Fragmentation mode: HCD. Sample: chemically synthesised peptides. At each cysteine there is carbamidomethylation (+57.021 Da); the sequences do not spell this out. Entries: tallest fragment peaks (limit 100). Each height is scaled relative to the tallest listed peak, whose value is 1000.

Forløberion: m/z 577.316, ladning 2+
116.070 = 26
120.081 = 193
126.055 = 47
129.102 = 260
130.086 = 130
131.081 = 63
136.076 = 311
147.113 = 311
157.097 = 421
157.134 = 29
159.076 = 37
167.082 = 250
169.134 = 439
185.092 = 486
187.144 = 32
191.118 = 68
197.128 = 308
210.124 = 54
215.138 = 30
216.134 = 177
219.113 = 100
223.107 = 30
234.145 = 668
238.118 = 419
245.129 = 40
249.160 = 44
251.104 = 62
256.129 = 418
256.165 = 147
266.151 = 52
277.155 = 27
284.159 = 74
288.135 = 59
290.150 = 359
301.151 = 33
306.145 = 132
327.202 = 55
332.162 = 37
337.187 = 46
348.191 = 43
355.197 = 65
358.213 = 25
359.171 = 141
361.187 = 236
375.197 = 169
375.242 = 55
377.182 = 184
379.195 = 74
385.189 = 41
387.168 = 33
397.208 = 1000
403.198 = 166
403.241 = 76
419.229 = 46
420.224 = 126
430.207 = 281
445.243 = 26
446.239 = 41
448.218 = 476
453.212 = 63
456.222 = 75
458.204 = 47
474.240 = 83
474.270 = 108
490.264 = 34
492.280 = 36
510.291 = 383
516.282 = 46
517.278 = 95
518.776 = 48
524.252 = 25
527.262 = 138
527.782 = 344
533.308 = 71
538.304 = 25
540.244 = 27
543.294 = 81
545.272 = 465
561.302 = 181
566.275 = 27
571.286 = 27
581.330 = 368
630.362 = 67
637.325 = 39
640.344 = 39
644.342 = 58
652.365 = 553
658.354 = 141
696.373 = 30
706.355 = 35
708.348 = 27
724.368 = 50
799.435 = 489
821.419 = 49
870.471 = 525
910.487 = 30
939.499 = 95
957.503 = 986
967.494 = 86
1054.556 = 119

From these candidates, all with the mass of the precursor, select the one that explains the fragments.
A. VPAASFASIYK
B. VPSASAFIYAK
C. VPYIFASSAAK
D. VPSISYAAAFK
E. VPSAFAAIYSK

Choice E, VPSAFAAIYSK. Per candidate, the matched b and y ions number 8 for A, 9 for B, 5 for C, 8 for D and 15 for E.

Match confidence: 99%
Matched peaks:
  147.11 y1
  234.15 y2
  397.21 y3
  510.29 y4
  581.33 y5
  652.37 y6
  799.44 y7
  870.47 y8
  957.50 y9
  1054.56 y10
  527.78 y10++
  197.13 b2
  284.16 b3
  355.20 b4
  644.34 b7
  129.10 y1-H2O
  130.09 y1-NH3
  216.13 y2-H2O
  379.20 y3-H2O
  492.28 y4-H2O
  939.50 y9-H2O
  518.78 y10-H2O++
  266.15 b3-H2O
  337.19 b4-H2O
  169.13 a2
  256.17 a3
  327.20 a4
  131.08 int. SA-CO
  157.10 int. PS-CO
  159.08 int. SA
  167.08 int. PS-H2O
  185.09 int. PS
  191.12 int. AF-CO
  219.11 int. AF
  223.11 int. YS-CO
  238.12 int. PSA-H2O
  249.16 int. IY-CO
  251.10 int. YS
  256.13 int. PSA
  277.16 int. IY
  288.14 int. SAF-H2O
  290.15 int. AFA
  306.15 int. SAF
  348.19 int. AIY
  361.19 int. AFAA
  377.18 int. SAFA
  403.20 int. PSAF
  419.23 int. AAIY
  545.27 int. PSAFAA
  120.08 F immonium
  136.08 Y immonium